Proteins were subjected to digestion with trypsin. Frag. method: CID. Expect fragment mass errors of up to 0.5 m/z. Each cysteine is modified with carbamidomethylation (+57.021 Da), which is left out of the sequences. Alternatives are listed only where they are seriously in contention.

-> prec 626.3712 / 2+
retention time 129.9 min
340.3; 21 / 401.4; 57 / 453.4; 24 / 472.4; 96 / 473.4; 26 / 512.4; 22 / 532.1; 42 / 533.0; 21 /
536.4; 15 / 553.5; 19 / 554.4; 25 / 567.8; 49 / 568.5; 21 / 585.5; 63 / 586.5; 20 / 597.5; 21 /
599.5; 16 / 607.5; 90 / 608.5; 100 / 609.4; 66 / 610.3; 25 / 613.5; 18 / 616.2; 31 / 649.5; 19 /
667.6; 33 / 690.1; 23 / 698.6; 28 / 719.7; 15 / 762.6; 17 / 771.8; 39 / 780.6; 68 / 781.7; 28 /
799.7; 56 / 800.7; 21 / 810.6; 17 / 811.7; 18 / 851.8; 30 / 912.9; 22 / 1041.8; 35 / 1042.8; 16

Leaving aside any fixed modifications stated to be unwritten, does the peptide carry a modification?
No, none to report.

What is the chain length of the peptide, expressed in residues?
11 residues long.

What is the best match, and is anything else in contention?
1. PLEITLLAPER [near certain]

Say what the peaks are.
m/z 340.3: b3
m/z 401.4: y3
m/z 453.4: b4
m/z 472.4: y4
m/z 473.4: y4 13C
m/z 536.4: b5-H2O
m/z 554.4: b5
m/z 568.5: y5-NH3
m/z 585.5: y5
m/z 586.5: y5 13C
m/z 649.5: b6-H2O
m/z 667.6: b6
m/z 698.6: y6
m/z 762.6: b7-H2O
m/z 780.6: b7
m/z 781.7: b7 13C
m/z 799.7: y7
m/z 800.7: y7 13C
m/z 851.8: b8
m/z 1041.8: y9
m/z 1042.8: y9 13C